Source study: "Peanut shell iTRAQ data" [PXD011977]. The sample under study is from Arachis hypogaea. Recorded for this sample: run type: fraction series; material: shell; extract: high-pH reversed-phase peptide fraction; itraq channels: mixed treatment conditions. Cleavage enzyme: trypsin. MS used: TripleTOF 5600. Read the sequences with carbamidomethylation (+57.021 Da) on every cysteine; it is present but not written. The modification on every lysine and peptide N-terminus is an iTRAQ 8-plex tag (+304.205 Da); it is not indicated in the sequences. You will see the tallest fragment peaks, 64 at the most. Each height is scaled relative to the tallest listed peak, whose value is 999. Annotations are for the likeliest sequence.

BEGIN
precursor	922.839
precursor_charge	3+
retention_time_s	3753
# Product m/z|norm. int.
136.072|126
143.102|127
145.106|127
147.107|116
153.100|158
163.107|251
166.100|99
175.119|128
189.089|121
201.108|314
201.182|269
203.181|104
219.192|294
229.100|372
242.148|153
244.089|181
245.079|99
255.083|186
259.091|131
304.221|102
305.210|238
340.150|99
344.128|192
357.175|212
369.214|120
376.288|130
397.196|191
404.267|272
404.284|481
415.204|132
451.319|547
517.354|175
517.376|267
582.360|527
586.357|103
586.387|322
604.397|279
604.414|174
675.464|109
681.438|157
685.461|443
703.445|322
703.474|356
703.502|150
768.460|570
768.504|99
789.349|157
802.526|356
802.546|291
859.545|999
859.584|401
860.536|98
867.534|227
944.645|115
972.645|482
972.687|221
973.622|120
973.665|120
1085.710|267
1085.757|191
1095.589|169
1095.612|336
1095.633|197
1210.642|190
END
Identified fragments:
y1: 451.319
y2: 582.360
y3: 681.438
y4: 768.460
y5: 867.534
y7: 1095.612
y8: 1210.642
b1: 404.284
b3: 604.397
b4: 703.474
b5: 802.526
b6: 859.545
b7: 972.645
b8: 1085.710
b3-18: 586.387
b4-18: 685.461
a1: 376.288
a7: 944.645
PM-28 internal: 201.108
PM internal: 229.100
LQ internal: 242.148
DE internal: 245.079
DPM internal: 344.128
LQD internal: 357.175
PMVS internal: 415.204
cleaved tag: 305.210
Peptide call: VLSVVGLLQDEVDPMVSVMK
How sure: high
Mods: only the fixed ones | Formula: C109[13C]14H212N28[15N]2O36S2 | Monoisotopic mass: 2765.5532 Da | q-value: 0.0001 | Order not shown by the fragments: L2-S3, Q9-V12, P14-M15